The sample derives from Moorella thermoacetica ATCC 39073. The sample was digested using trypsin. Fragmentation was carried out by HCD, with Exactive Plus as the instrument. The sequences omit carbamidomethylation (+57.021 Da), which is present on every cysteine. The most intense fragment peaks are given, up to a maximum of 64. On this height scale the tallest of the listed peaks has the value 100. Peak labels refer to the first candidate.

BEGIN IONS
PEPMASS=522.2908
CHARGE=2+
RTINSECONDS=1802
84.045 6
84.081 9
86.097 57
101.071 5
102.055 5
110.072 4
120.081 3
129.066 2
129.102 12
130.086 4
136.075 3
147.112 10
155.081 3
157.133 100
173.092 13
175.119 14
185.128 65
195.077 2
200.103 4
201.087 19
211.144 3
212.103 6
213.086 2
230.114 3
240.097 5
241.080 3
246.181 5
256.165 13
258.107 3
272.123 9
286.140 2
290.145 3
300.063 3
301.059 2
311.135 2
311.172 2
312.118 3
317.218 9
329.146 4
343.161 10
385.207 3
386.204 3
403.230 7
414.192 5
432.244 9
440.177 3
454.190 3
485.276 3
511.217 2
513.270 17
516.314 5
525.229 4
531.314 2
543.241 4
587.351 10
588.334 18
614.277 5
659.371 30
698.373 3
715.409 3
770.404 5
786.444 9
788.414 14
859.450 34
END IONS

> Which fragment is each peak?
147.112	y1
246.181	y2
317.218	y3
432.244	y4
531.314	y5
588.334	y6
659.371	y7
788.414	y8
859.450	y9
185.128	b2
256.165	b3
385.207	b4
513.270	b6
129.102	y1-H2O
130.086	y1-NH3
770.404	y8-H2O
157.133	a2
101.071	int AG-CO
129.066	int AG
173.092	int AE-CO
201.087	int AE
240.097	int EAG-H2O
258.107	int EAG
272.123	int AEA
286.140	int VDA
329.146	int AEAG
343.161	int AGVD
84.045	immonium E-H2O
84.081	immonium K-NH3
86.097	immonium L/I
102.055	immonium E

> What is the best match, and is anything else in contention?
ALAEAGVDAVK, firm, 99%

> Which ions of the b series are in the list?
b2, b3, b4 and b6.

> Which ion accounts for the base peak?
The signal at m/z 157.133 corresponds to a2, namely the first 2 residues (AL), charge 1+, minus CO.